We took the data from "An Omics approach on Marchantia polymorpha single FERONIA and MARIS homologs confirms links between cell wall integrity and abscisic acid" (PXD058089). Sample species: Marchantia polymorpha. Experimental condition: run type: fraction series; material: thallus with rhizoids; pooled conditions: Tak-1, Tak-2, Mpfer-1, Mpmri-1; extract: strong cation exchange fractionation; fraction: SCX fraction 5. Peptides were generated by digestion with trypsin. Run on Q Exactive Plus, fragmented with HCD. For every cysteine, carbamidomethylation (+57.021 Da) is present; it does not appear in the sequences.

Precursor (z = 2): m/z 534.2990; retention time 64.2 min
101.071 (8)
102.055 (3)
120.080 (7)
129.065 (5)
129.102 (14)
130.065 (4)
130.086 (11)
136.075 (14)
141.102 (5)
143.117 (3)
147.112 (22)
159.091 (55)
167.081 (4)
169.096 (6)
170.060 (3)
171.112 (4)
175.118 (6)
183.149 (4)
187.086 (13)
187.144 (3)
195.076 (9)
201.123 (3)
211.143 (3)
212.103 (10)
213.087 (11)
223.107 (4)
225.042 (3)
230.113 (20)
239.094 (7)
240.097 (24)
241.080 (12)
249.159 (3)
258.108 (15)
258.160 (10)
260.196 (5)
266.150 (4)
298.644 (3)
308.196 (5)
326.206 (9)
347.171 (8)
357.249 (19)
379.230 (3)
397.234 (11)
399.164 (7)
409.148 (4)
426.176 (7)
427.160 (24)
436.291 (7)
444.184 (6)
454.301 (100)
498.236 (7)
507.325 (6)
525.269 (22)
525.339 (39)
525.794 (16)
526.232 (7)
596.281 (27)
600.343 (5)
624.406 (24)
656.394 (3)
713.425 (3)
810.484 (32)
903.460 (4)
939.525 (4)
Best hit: QEWVAPPLK
Est. probability: 0.99
Competing matches: -
Modifications: none
Chemical formula: C51H78N12O13
Monoisotopic mass: 1066.5811 Da
Precursor error: +2.2 ppm
Intensity explained: 71%
Bonds covered: 8 of 8
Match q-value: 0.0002
Assigned peaks:
454.301,y4
159.091,immonium W
525.339,y5
810.484,y7
596.281,b5-H2O
427.160,b3-NH3
240.097,b2-H2O
624.406,y6
147.112,y1
230.113,a2
357.249,y3
258.108,b2
129.102,y1-H2O
241.080,b2-NH3
397.234,y7-NH3(2+)
130.086,y1-NH3
101.071,a1
436.291,y4-H2O
426.176,b3-H2O
526.232,b4-NH3
444.184,b3
169.096,AP internal
308.196,PPL internal
260.196,y2
141.102,AP-CO internal
266.150,APP internal
171.112,VA internal
183.149,PL-CO internal
939.525,y8
143.117,VA-CO internal
211.143,PL internal
102.055,immonium E
379.230,APPL internal